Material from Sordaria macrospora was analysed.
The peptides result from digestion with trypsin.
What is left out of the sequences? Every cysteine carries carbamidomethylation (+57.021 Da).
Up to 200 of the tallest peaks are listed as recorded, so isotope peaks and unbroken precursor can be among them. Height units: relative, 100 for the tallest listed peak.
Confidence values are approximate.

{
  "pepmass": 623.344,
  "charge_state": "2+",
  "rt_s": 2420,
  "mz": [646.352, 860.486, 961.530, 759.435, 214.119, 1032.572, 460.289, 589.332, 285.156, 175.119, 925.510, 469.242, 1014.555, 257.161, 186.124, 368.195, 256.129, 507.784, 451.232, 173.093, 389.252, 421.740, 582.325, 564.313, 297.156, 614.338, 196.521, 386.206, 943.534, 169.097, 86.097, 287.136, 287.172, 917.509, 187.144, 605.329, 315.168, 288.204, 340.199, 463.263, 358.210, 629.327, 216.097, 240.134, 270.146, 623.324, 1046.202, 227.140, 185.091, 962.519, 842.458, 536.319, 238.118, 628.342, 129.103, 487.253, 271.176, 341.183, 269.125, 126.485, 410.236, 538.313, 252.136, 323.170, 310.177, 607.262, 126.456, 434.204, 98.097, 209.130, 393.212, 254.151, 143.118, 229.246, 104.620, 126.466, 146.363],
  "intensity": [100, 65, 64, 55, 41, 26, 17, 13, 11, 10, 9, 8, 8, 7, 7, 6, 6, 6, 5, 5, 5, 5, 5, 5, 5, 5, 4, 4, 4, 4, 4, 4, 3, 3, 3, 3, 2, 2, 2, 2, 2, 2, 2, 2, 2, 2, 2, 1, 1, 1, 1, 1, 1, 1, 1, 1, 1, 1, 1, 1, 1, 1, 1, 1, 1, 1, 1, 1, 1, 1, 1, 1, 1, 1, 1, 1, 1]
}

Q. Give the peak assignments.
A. immonium L/I 86.097, int(AT) 173.093, y1 175.119, a3 186.124, b3 214.119, a4 257.161, y2-NH3 271.176, b4 285.156, y2 288.204, y6-NH3^2+ 315.168, a5 358.210, b5-H2O 368.195, b5 386.206, y3 389.252, y8-H2O^2+ 421.740, y4 460.289, b6-H2O 469.242, b6 487.253, y10-H2O^2+ 507.784, b7-H2O 582.325, y5 589.332, prec-H2O^2+ 614.338, y6-H2O 628.342, y6-NH3 629.327, y6 646.352, y7 759.435, y8 860.486, y9-H2O 943.534, y9 961.530, y10-H2O 1014.555, y10 1032.572

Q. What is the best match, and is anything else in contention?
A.
- GGVATTLGEATLR: 0.99